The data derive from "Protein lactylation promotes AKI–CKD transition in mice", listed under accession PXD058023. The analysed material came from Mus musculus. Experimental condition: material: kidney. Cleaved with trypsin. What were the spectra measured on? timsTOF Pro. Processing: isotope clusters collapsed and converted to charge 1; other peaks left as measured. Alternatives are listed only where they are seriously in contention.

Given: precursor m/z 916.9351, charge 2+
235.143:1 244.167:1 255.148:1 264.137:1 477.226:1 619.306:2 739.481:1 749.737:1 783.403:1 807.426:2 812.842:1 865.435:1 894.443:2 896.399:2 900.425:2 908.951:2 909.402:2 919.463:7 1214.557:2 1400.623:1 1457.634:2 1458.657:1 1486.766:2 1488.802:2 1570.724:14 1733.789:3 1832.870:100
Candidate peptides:
  VYIGGEDYEK[+58.0055]EFTPK	70%
Precursor neutral mass: 1831.856 Da
Fragment matches: y13 (1570.724), y14 (1733.789), y9 (1214.557), y12 (1457.634), y6 (807.426), b6 (619.306), y2 (244.167), a2 (235.143), y11 (1400.623)